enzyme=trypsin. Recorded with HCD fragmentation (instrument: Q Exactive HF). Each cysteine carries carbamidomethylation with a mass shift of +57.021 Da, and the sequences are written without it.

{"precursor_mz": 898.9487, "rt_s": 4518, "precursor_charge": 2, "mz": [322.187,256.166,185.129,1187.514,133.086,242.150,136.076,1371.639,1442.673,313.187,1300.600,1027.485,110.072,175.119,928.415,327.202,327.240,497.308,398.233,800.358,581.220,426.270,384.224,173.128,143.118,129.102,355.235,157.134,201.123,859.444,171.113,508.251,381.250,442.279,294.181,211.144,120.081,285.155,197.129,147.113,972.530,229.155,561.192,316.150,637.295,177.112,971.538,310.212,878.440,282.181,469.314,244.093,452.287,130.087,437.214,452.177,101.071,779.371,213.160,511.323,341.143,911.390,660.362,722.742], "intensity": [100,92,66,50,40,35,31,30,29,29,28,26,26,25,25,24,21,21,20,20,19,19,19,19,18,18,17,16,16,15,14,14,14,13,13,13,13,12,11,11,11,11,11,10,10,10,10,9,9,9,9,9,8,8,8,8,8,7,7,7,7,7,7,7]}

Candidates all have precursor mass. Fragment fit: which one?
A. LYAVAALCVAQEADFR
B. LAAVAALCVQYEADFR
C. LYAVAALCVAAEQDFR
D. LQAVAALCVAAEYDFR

LAAVAALCVQYEADFR (B). The counts of b and y ions that match are 5 for A, 17 for B, 3 for C and 6 for D.

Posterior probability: 99%
Annotation:
101.071	immonium Q
120.081	immonium F
136.076	immonium Y
143.118	int. AV-CO
157.134	a2
171.113	int. AV
175.119	y1
185.129	b2
242.150	int. AAV
256.166	b3
313.187	int. AAVA
322.187	y2
327.240	a4
355.235	b4
426.270	b5
437.214	y3
469.314	a6
497.308	b6
508.251	y4
637.295	y5
800.358	y6
911.390	y7-NH3
928.415	y7
1027.485	y8
1187.514	y9
1300.600	y10
1371.639	y11
1442.673	y12